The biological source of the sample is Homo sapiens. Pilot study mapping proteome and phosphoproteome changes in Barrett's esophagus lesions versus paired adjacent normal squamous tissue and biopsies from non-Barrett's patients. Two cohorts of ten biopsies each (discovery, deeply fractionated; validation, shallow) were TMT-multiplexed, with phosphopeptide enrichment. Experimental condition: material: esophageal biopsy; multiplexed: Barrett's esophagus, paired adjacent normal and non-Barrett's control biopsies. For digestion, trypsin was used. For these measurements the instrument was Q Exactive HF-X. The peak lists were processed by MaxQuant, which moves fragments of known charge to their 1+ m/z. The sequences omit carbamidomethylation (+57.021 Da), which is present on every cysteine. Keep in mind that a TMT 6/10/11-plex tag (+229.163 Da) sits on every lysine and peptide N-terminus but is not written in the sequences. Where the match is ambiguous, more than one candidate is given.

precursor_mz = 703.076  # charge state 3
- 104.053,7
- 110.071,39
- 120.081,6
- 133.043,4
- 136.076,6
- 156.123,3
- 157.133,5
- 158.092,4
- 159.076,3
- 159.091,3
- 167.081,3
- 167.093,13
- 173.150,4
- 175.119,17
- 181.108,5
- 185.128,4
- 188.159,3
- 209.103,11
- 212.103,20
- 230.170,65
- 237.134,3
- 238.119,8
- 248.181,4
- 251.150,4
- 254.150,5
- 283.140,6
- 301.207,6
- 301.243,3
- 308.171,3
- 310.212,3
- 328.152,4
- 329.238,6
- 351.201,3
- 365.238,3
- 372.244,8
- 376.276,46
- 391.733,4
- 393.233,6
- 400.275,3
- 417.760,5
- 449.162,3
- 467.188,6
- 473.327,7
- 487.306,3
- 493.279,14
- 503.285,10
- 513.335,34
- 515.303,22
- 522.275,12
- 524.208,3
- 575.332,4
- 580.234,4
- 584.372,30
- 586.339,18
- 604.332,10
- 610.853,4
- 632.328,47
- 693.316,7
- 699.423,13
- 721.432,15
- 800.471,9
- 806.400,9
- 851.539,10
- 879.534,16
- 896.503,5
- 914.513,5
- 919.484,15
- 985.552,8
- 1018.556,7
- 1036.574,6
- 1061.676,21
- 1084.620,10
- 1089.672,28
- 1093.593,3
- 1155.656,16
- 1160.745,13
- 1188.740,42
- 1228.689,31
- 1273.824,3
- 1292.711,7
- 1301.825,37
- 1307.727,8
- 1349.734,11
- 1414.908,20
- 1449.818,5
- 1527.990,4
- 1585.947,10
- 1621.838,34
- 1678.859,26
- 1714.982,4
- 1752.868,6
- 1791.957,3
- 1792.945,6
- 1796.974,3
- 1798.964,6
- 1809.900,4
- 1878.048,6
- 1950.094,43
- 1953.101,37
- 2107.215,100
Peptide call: YEKPLVIILNCMR (very strong)
Chemical formula: C90[13C]8H165N21[15N]2O23S2
Theoretical neutral mass: 2106.2099 Da
Protein match: Sterile alpha motif domain-containing protein 9 (SAMD9, Q5K651)
Organism: Homo sapiens
Matched peaks: 104.053 -> imm. M, 133.043 -> imm. C(cam), 136.076 -> imm. Y, 158.092 -> y1-NH3, 175.119 -> y1, 230.170 -> cleaved tag, 310.212 -> int(PLV), 365.238 -> a1, 393.233 -> b1, 449.162 -> y3-NH3, 522.275 -> b2, 580.234 -> y4, 693.316 -> y5, 806.400 -> y6, 851.539 -> a3, 879.534 -> b3, 919.484 -> y7, 1018.556 -> y8, 1061.676 -> a5, 1089.672 -> b5, 1160.745 -> a6, 1188.740 -> b6, 1228.689 -> y10, 1273.824 -> a7, 1301.825 -> b7, 1414.908 -> b8, 1527.990 -> b9, 1585.947 -> y11, 1714.982 -> y12, 2107.215 -> prec